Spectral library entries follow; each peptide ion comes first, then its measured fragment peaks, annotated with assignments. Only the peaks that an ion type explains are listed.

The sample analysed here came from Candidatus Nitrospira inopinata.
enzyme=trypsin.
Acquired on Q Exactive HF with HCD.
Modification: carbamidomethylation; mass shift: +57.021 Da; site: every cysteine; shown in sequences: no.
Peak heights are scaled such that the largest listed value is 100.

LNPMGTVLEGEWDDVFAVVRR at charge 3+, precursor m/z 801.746
175.119 = 16 (y1)
200.140 = 5 (a2)
201.106 = 22 (PM-CO internal)
211.108 = 9 (b2-NH3)
228.135 = 22 (b2)
229.101 = 10 (PM internal)
286.122 = 9 (PMG internal)
387.169 = 7 (PMGT internal)
423.770 = 8 (y7^2)
481.284 = 9 (y8^2)
631.837 = 8 (y10^2)
724.868 = 30 (y12^2)
726.034 = 14 (y19^3)
789.389 = 26 (y13^2)
845.932 = 49 (y14^2)
846.532 = 13 (y7)
895.467 = 32 (y15^2)
945.991 = 16 (y16^2)
961.562 = 6 (y8)
965.491 = 9 (y17-H2O^2)
974.501 = 100 (y17^2)
1031.015 = 5 (y18-H2O^2)
1040.022 = 40 (y18^2)
1079.544 = 8 (y19-H2O^2)
1088.547 = 62 (y19^2)
Reliability: 99%

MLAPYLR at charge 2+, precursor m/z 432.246
70.066 = 18 (imm(P))
86.097 = 36 (imm(L/I))
104.053 = 41 (imm(M))
136.076 = 15 (imm(Y))
158.092 = 3 (y1-NH3)
175.119 = 27 (y1)
217.137 = 100 (a2)
233.129 = 3 (PY-CO internal)
245.132 = 33 (b2)
261.124 = 4 (PY internal)
271.177 = 4 (y2-NH3)
274.663 = 25 (y4^2)
288.204 = 4 (y2)
316.169 = 7 (b3)
451.267 = 7 (y3)
531.293 = 7 (y4-NH3)
548.320 = 55 (y4)
602.329 = 5 (y5-NH3)
619.357 = 58 (y5)
732.442 = 15 (y6)
Reliability: 99%

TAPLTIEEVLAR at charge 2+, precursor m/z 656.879
145.098 = 24 (a2)
173.093 = 11 (b2)
175.119 = 10 (y1)
183.150 = 69 (PL-CO internal)
187.145 = 6 (LT-CO internal)
197.129 = 2 (LT-H2O internal)
211.145 = 40 (PL internal)
215.140 = 5 (LT internal)
246.157 = 6 (y2)
270.145 = 6 (b3)
294.182 = 16 (PLT-H2O internal)
312.192 = 25 (PLT internal)
359.241 = 6 (y3)
365.219 = 2 (b4-H2O)
383.229 = 2 (b4)
425.276 = 3 (PLTI internal)
458.310 = 10 (y4)
513.304 = 3 (y9-H2O^2)
554.321 = 2 (PLTIE internal)
561.831 = 27 (y10-H2O^2)
570.836 = 23 (y10^2)
587.352 = 19 (y5)
698.385 = 3 (y6-H2O)
716.395 = 47 (y6)
829.479 = 37 (y7)
912.516 = 3 (y8-H2O)
930.527 = 100 (y8)
1025.601 = 3 (y9-H2O)
1043.611 = 26 (y9)
1140.665 = 24 (y10)
Reliability: 99%

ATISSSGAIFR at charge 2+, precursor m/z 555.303
86.097 = 100 (imm(L/I))
120.081 = 7 (imm(F))
145.098 = 14 (a2)
155.082 = 7 (b2-H2O)
173.093 = 18 (b2)
173.129 = 9 (IS-CO internal)
175.119 = 16 (y1)
187.145 = 10 (TI-CO internal)
197.129 = 3 (TI-H2O internal)
201.124 = 11 (IS internal)
215.140 = 3 (TI internal)
268.166 = 15 (b3-H2O)
305.161 = 4 (y2-NH3)
322.188 = 4 (y2)
355.196 = 3 (b4-H2O)
506.311 = 3 (y4)
563.331 = 13 (y5)
650.364 = 17 (y6)
737.396 = 32 (y7)
806.418 = 4 (y8-H2O)
824.428 = 75 (y8)
937.512 = 17 (y9)
Reliability: 99%

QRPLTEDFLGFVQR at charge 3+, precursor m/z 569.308
120.081 = 61 (imm(F))
175.120 = 17 (y1)
268.141 = 7 (b2-NH3)
285.170 = 5 (b2)
286.150 = 7 (y2-NH3)
303.179 = 6 (y2)
402.247 = 12 (y3)
411.710 = 9 (b7-H2O^2)
420.715 = 5 (b7^2)
495.305 = 5 (b4)
549.316 = 14 (y4)
596.350 = 5 (b5)
606.337 = 100 (y5)
719.421 = 25 (y6)
725.395 = 5 (b6)
822.412 = 8 (b7-H2O)
823.399 = 7 (b7-NH3)
840.423 = 60 (b7)
866.490 = 5 (y7)
959.498 = 4 (a8)
987.492 = 24 (b8)
Reliability: 99%